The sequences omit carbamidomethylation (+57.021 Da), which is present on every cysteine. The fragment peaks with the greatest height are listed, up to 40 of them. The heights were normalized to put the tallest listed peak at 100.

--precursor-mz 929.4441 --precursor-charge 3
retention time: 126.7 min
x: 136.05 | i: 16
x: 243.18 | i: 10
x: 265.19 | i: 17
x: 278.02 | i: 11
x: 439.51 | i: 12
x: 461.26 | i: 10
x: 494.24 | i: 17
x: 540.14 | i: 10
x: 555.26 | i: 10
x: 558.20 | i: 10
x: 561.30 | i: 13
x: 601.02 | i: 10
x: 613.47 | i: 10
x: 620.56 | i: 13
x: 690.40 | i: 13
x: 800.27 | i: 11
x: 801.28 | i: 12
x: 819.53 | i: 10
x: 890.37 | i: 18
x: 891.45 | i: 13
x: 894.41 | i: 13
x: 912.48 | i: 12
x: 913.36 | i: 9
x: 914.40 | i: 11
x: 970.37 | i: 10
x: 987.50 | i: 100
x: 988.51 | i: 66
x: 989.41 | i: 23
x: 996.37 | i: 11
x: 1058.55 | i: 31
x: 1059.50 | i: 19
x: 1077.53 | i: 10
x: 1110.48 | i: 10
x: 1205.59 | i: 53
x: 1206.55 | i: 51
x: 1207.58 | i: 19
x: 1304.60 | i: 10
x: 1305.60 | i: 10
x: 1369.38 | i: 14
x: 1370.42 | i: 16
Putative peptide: EYYNPNQSMLELVFAPAEEWISR - 90%
Modifications: none
Molecular formula: C127H184N30O39S
Mass error: +1.7 ppm
Share of listed intensity explained: 58%
Bonds covered: 9 of 22
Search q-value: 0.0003
Precursor neutral mass: 2785.310 Da
Order not fixed by the main ion series: E1-S8, M9-L12, W20-R23
What each peak is:
x: 136.05 | i: 16 | ion: immonium Y
x: 243.18 | i: 10 | ion: ?
x: 265.19 | i: 17 | ion: a2
x: 278.02 | i: 11 | ion: ?
x: 439.51 | i: 12 | ion: ?
x: 461.26 | i: 10 | ion: ?
x: 494.24 | i: 17 | ion: y8++
x: 540.14 | i: 10 | ion: ?
x: 555.26 | i: 10 | ion: ?
x: 558.20 | i: 10 | ion: ?
x: 561.30 | i: 13 | ion: y4
x: 601.02 | i: 10 | ion: ?
x: 613.47 | i: 10 | ion: ?
x: 620.56 | i: 13 | ion: ?
x: 690.40 | i: 13 | ion: y5
x: 800.27 | i: 11 | ion: ?
x: 801.28 | i: 12 | ion: ?
x: 819.53 | i: 10 | ion: y6
x: 890.37 | i: 18 | ion: y7
x: 891.45 | i: 13 | ion: y7 isotope
x: 894.41 | i: 13 | ion: ?
x: 912.48 | i: 12 | ion: ?
x: 913.36 | i: 9 | ion: ?
x: 914.40 | i: 11 | ion: ?
x: 970.37 | i: 10 | ion: y8-NH3
x: 987.50 | i: 100 | ion: y8
x: 988.51 | i: 66 | ion: y8 isotope
x: 989.41 | i: 23 | ion: ?
x: 996.37 | i: 11 | ion: b8
x: 1058.55 | i: 31 | ion: y9
x: 1059.50 | i: 19 | ion: y9 isotope
x: 1077.53 | i: 10 | ion: ?
x: 1110.48 | i: 10 | ion: b9-NH3
x: 1205.59 | i: 53 | ion: y10
x: 1206.55 | i: 51 | ion: ?
x: 1207.58 | i: 19 | ion: ?
x: 1304.60 | i: 10 | ion: y11
x: 1305.60 | i: 10 | ion: ?
x: 1369.38 | i: 14 | ion: ?
x: 1370.42 | i: 16 | ion: ?

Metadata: Source organism: Solanum lycopersicum. Recorded for this sample: strain: Micro-Tom; material: fruit plastoglobules. Proteins were digested with trypsin. The measurements were made on Orbitrap Exploris 480. Low-resolution MS/MS; allow 0.5 m/z on fragment masses.